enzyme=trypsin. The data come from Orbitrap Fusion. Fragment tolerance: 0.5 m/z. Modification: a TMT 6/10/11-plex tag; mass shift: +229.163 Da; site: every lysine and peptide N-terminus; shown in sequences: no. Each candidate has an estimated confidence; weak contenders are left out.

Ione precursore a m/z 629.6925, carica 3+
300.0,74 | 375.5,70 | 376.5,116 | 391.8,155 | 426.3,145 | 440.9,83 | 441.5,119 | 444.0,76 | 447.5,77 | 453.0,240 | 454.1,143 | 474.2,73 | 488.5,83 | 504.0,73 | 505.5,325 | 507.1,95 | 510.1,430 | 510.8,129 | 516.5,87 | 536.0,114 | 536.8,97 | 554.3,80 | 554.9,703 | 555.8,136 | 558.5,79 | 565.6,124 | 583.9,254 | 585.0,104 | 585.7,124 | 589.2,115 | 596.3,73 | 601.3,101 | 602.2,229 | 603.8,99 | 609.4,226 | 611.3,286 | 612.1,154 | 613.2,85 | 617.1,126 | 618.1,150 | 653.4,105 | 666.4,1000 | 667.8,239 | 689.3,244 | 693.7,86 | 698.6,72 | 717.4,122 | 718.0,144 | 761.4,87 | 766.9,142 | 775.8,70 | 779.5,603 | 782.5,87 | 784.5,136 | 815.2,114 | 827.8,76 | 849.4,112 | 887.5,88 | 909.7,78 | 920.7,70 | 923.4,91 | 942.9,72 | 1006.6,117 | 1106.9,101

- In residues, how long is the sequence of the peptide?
  15 residues in total.

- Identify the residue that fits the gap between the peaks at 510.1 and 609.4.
  gap=99.3; residue=valine (V); residue mass=99.1

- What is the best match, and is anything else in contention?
  EINPVVQVLGVGYDR (99%)

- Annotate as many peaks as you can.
  y4 = 510.1; y5 = 609.4; y6 = 666.4; y7 = 779.5; y9 = 1006.6; y9++ = 504.0; b5 = 782.5; b7++ = 505.5; b8++ = 554.9; b9++ = 611.3; b11++ = 689.3; b12++ = 718.0; a3 = 558.5

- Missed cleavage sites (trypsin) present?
  Zero.

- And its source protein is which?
  Hypoxia up-regulated protein 1 (Grp170, O46067), residues 242 to 256; number of other genes with the same peptide: 1.

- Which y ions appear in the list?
  y4, y5, y6, y7 and y9.

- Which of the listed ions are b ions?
  b5, b7, b8, b9, b11 and b12.